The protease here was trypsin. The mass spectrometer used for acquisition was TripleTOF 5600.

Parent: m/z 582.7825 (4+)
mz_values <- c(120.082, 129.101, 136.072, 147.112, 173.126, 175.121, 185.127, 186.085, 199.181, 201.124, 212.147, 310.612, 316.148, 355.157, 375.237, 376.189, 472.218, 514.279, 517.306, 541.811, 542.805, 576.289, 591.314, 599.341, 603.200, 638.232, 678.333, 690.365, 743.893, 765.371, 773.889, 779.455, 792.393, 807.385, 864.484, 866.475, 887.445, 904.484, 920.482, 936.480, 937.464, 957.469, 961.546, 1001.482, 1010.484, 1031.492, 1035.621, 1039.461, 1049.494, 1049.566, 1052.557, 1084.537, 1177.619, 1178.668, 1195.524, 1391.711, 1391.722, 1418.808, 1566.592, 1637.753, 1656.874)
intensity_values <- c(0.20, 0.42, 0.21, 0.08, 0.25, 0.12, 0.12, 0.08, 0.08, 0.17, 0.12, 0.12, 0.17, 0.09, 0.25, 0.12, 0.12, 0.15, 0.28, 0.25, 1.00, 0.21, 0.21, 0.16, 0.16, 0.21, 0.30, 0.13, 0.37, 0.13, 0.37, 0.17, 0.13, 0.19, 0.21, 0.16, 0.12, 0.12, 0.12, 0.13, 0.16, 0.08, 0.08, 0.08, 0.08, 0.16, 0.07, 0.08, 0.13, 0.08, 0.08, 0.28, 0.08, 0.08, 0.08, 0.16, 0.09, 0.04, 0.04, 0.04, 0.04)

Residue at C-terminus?
The residue is arginine (R).

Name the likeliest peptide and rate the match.
GQM[Oxidation]M[Oxidation]GTVTVDVKEIESTDLSR (confidence 99%)

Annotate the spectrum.
175.121 (y1); 186.085 (b2); 375.237 (y3); 591.314 (y5); 638.232 (b6); 678.333 (y6); 807.385 (y7); 920.482 (y8); 1031.492 (y9-18); 1049.494 (y9); 1177.619 (y10); 1391.711 (y12)

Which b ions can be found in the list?
b2 and b6.

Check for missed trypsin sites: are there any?
The number of missed sites is 1: after K12.